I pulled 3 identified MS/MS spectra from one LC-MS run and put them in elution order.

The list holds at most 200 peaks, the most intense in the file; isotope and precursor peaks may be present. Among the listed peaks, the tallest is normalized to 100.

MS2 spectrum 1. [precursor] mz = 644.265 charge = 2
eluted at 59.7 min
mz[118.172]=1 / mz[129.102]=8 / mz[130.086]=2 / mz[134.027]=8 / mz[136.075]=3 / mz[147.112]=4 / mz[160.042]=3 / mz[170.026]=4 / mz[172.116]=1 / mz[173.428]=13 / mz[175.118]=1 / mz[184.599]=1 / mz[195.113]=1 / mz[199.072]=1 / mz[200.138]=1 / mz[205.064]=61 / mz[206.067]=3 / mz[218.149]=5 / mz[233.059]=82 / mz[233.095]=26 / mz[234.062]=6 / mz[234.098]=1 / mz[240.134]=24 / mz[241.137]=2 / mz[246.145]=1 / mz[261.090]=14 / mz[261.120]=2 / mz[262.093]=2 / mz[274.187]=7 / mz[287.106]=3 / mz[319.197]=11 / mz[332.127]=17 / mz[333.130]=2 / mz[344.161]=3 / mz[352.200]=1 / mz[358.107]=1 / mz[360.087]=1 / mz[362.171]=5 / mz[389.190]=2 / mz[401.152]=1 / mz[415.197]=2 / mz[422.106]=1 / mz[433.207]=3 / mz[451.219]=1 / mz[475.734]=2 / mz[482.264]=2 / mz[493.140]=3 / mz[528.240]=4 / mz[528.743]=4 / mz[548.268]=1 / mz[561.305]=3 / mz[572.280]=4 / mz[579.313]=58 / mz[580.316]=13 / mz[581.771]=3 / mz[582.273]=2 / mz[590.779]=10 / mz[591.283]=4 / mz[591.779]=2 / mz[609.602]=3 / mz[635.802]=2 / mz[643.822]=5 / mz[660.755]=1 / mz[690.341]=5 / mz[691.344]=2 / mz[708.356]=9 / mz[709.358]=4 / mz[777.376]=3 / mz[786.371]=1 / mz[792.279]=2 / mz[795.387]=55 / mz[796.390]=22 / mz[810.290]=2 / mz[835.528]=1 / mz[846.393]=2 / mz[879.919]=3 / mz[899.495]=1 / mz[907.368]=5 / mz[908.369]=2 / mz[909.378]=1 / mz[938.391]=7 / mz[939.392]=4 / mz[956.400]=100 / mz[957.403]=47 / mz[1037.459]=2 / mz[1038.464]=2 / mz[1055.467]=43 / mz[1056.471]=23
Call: AC[+58.0055]VC[+58.0055]SEPYTAK
Confidence in the match: 0.90
Ions assigned: 147.11 y1; 218.15 y2; 319.20 y3; 482.26 y4; 579.31 y5; 708.36 y6; 795.39 y7; 956.40 y8; 1055.47 y9; 528.24 y9^2+; 233.06 b2; 332.13 b3; 493.14 b4; 129.10 y1-H2O; 130.09 y1-NH3; 200.14 y2-H2O; 561.31 y5-H2O; 690.34 y6-H2O; 777.38 y7-H2O; 389.19 y7-H2O^2+; 938.39 y8-H2O; 1037.46 y9-H2O; 205.06 a2; 233.10 int(C[+58.0055]V-CO); 261.09 int(C[+58.0055]V); 261.12 int(PY); 344.16 int(PYT-H2O); 362.17 int(PYT); 422.11 int(C[+58.0055]VC[+58.0055]); 433.21 int(PYTA); 136.08 immonium Y; 206.07 a2 isotope; 234.06 b2 isotope; 234.10 int(C[+58.0055]V-CO) isotope; 262.09 int(C[+58.0055]V) isotope; 333.13 b3 isotope; 528.74 y9^2+ isotope; 580.32 y5 isotope; 691.34 y6-H2O isotope; 709.36 y6 isotope; 796.39 y7 isotope; 939.39 y8-H2O isotope; 957.40 y8 isotope; 1038.46 y9-H2O isotope; 1056.47 y9 isotope

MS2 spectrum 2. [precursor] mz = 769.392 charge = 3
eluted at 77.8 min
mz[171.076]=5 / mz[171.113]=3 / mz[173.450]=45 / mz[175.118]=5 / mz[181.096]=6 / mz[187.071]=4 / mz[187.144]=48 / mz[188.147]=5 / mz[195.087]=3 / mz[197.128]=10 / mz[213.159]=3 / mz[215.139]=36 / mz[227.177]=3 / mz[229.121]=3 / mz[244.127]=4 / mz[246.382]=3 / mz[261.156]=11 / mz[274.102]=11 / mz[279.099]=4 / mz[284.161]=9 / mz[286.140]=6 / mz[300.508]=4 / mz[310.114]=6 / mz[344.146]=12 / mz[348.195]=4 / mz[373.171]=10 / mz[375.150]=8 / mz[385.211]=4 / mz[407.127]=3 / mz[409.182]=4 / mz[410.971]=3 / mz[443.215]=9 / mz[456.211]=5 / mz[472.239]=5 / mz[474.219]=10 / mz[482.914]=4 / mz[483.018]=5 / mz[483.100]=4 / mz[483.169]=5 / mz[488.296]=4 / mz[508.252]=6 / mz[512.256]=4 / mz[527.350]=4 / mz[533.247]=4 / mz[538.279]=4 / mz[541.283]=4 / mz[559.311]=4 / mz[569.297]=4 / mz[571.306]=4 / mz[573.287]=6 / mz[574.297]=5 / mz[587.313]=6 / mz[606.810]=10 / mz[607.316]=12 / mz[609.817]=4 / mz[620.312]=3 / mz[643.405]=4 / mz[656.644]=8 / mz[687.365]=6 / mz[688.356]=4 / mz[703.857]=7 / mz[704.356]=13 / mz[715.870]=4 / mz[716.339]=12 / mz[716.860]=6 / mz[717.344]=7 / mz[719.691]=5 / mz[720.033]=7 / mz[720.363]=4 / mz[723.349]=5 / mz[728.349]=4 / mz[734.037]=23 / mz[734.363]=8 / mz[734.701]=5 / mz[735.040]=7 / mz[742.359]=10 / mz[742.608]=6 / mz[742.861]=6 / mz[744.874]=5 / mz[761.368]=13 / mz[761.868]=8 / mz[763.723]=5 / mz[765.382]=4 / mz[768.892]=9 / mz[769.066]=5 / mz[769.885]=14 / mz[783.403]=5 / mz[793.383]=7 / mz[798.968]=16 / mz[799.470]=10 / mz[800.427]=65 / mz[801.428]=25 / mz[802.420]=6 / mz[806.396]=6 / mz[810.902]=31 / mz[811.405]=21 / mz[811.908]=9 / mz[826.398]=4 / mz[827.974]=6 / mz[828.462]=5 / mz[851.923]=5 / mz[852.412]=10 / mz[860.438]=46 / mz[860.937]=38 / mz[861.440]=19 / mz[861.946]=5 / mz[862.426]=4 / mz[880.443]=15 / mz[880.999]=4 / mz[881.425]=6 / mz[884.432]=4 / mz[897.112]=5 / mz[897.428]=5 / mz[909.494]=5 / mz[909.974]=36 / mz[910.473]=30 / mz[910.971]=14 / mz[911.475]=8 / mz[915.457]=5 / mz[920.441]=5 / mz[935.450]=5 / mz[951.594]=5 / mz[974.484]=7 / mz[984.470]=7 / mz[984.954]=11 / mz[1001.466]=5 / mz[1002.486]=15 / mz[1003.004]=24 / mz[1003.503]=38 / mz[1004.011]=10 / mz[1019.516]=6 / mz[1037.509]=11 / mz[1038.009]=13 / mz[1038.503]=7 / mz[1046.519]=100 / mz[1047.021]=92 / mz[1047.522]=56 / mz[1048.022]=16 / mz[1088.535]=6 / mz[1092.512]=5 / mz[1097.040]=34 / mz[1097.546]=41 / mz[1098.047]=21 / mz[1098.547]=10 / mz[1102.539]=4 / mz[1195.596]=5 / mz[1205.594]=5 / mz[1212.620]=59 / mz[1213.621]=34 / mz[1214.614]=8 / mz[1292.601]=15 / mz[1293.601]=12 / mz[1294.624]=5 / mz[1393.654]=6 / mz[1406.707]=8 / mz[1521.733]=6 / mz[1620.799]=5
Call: ITSGEVVVDGHPISDPNTNINK
Confidence in the match: 0.99
Bond coverage: 14 of 21
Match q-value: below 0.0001
Stretches of unproven order: G10-H11, P12-I13, P16-I20, N21-K22
Ions assigned: 261.16 y2; 800.43 y7; 915.46 y8; 1002.49 y9; 1212.62 y11; 606.81 y11^2+; 1406.71 y13; 703.86 y13^2+; 1521.73 y14; 761.37 y14^2+; 1620.80 y15; 810.90 y15^2+; 860.44 y16^2+; 909.97 y17^2+; 974.48 y18^2+; 1003.00 y19^2+; 1046.52 y20^2+; 1097.04 y21^2+; 215.14 b2; 244.13 y2-NH3; 783.40 y7-NH3; 984.47 y9-H2O; 1195.60 y11-NH3; 851.92 y16-NH3^2+; 1037.51 y20-H2O^2+; 1088.54 y21-NH3^2+; 197.13 b2-H2O; 284.16 b3-H2O; 569.30 b6-H2O; 687.37 b14-H2O^2+; 744.87 b15-H2O^2+; 187.14 a2; 763.72 prec-NH3^3+; 187.07 int(GE); 195.09 int(GH); 274.10 int(SGE); 286.14 int(GEV); 310.11 int(DGH); 373.17 int(SGEV); 375.15 int(TSGE); 385.21 int(GEVV); 409.18 int(VDGH); 188.15 a2 isotope; 607.32 y11^2+ isotope; 761.87 y14^2+ isotope; 801.43 y7 isotope; 811.41 y15^2+ isotope; 811.91 y15^2+ 2nd isotope; 860.94 y16^2+ isotope; 861.44 y16^2+ 2nd isotope; 861.95 y16^2+ 3rd isotope; 910.47 y17^2+ isotope; 910.97 y17^2+ 2nd isotope; 911.48 y17^2+ 3rd isotope; 1003.50 y19^2+ isotope; 1004.01 y19^2+ 2nd isotope; 1038.01 y20-H2O^2+ isotope; 1038.50 y20-H2O^2+ 2nd isotope; 1047.02 y20^2+ isotope; 1047.52 y20^2+ 2nd isotope; 1048.02 y20^2+ 3rd isotope; 1097.55 y21^2+ isotope; 1098.05 y21^2+ 2nd isotope; 1098.55 y21^2+ 3rd isotope; 1213.62 y11 isotope

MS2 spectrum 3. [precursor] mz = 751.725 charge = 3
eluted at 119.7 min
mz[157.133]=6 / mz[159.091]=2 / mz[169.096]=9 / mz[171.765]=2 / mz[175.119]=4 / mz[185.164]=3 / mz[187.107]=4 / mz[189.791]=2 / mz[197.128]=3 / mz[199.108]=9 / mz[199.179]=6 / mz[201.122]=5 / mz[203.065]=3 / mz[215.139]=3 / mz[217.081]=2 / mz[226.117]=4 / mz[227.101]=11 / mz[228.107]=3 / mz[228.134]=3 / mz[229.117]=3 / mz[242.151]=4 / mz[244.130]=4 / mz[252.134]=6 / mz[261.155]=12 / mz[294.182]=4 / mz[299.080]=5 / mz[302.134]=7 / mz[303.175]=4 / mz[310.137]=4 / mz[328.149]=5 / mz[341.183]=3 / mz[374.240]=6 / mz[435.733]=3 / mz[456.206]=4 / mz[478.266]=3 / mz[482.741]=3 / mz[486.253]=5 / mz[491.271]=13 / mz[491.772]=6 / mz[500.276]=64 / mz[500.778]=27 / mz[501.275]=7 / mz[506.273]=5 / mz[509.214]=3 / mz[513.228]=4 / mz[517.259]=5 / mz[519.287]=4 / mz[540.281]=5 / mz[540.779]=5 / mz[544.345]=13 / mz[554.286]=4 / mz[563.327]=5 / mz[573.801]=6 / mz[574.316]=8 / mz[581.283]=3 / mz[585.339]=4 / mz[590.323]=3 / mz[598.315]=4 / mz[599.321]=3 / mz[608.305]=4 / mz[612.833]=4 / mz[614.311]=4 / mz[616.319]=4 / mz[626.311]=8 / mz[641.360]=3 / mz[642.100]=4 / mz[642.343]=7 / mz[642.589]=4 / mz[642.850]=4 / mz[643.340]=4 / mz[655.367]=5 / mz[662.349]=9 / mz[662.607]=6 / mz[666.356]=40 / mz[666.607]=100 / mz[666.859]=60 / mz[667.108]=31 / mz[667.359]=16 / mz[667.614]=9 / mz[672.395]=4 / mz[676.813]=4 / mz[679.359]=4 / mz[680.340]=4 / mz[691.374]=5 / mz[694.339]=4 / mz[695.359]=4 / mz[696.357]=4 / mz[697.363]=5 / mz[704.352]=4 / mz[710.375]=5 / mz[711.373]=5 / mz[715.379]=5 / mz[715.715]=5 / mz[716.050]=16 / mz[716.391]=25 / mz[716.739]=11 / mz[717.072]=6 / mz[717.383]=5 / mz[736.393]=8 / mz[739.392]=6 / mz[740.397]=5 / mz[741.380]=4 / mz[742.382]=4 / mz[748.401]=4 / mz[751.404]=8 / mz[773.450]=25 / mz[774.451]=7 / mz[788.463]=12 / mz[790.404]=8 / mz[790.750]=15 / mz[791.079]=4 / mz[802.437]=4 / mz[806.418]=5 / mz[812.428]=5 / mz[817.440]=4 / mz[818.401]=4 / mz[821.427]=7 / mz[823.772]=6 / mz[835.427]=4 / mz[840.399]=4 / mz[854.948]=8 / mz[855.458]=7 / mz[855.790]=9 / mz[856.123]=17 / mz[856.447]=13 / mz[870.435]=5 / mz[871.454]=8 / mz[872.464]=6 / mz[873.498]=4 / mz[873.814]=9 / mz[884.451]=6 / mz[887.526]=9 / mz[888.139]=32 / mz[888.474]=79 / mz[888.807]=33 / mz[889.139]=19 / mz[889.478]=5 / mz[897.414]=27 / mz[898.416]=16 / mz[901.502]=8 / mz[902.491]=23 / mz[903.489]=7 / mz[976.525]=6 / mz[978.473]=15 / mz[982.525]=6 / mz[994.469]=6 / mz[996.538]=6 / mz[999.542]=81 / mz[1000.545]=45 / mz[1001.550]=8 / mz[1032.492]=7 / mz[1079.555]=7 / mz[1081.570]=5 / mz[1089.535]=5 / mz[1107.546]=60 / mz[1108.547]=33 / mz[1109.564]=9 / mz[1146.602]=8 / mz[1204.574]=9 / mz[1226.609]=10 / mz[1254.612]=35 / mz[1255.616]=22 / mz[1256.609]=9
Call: SDVIALHC[+58.0055]PLFPETQGIINK
Confidence in the match: 0.90
Ions assigned: 261.16 y2; 374.24 y3; 544.35 y5; 672.40 y6; 773.45 y7; 902.49 y8; 999.54 y9; 500.28 y9^2+; 1146.60 y10; 573.80 y10^2+; 884.45 y15^2+; 976.53 y17^2+; 203.07 b2; 302.13 b3; 486.25 b5; 736.39 b7; 897.41 b8; 994.47 b9; 1107.55 b10; 554.29 b10^2+; 1254.61 b11; 244.13 y2-NH3; 655.37 y6-NH3; 982.53 y9-NH3; 491.27 y9-H2O^2+; 1089.54 b10-H2O; 1079.56 a10; 310.14 int(PET-H2O); 328.15 int(PET); 456.21 int(PETQ); 509.21 int(LHC[+58.0055]P); 513.23 int(PETQG); 626.31 int(PETQGI); 491.77 y9-H2O^2+ isotope; 500.78 y9^2+ isotope; 501.28 y9^2+ 2nd isotope; 774.45 y7 isotope; 898.42 b8 isotope; 903.49 y8 isotope; 1000.55 y9 isotope; 1001.55 y9 2nd isotope; 1108.55 b10 isotope; 1255.62 b11 isotope; 1256.61 b11 2nd isotope

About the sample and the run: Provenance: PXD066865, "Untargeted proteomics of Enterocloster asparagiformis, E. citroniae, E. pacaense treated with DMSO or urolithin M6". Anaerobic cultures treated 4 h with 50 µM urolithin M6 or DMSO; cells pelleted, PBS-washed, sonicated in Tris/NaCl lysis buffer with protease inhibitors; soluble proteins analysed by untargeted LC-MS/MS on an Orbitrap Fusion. Conditions of this sample: material: cell lysate; treatment: vehicle (DMSO); time: 4 h. Proteolysis: trypsin. Mass spectrometer used: Orbitrap Fusion.